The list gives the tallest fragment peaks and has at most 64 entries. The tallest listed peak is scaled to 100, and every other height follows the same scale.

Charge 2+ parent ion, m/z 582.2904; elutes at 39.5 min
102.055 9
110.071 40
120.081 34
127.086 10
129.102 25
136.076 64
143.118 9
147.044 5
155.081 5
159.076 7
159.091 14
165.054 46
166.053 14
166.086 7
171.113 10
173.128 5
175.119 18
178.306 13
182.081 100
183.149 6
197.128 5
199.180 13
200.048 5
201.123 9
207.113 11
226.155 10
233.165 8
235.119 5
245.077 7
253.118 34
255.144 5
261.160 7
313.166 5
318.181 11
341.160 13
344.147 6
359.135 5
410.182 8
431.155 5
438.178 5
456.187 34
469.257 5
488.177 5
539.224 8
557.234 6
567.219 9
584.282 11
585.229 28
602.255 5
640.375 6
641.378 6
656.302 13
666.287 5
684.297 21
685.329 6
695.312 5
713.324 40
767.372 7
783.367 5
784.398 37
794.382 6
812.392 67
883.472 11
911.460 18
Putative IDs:
- KPGWDEVVAY - 99%
Modifications: none; Molecular formula: C55H78N12O16; Error: +0.3 ppm; Explained intensity: 55%; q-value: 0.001; Source protein: NIPSNAP domain-containing protein (O3P69_006000, A0AAW0U4B8); Neutral mass: 1162.566 Da; Order not shown by the fragments: K1-P2, G3-W4
Fragment ions: imm E at 102.055; imm Y at 136.076; imm W at 159.091; y1 at 182.081; b2 at 226.155; y2 at 253.118; int(PGW) at 341.160; int(DEV) at 344.147; int(GWD) at 359.135; int(WDE) at 431.155; int(PGWD) at 456.187; b4 at 469.257; int(GWDE) at 488.177; b5 at 584.282; int(PGWDE) at 585.229; int(PGWDEV) at 684.297; a6 at 685.329; b6 at 713.324; a7 at 784.398; b7-H2O at 794.382; b7 at 812.392; b8 at 911.460

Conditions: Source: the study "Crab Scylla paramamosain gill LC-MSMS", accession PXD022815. Derived from Scylla paramamosain. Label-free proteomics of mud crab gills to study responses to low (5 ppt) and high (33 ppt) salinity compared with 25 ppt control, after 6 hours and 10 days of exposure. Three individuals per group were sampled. Digestion protease: trypsin. MS2 spectra: HCD, acquired on Orbitrap Fusion Lumos.